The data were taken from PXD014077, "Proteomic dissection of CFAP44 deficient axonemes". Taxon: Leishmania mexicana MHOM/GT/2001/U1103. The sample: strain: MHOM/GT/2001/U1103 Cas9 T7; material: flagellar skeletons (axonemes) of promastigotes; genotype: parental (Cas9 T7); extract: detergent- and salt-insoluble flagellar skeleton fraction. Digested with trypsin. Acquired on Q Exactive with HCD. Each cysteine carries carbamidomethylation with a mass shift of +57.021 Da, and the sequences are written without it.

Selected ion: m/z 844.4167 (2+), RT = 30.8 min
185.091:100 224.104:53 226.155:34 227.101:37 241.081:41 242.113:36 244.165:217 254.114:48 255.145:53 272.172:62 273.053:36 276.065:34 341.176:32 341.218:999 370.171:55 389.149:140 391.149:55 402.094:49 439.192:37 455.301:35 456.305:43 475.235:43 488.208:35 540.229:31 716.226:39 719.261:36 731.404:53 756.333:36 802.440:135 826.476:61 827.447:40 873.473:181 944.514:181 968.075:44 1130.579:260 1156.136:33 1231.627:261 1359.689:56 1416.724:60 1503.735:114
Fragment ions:
185.091  b2
224.104  internal-PSG-H2O
242.113  internal-PSG
254.114  b3-H2O
255.145  y2-NH3
272.172  y2
370.171  internal-PSGGA
439.192  b6-H2O
731.404  y7
802.440  y8
873.473  y9
944.514  y10
1130.579  y12
1231.627  y13
1359.689  y15
1503.735  y17
Likeliest peptide: SPSGGATGEAAASTASLPR (confidence 99%)
Calculated monoisotopic mass: 1686.8173 Da
Cleavages seen: 9 of 18
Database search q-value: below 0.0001
Observed mass: 1686.819 Da
Order taken from the database: S1-P2, S3-G4, G5-A6, G8-E9, S13-L17, P18-R19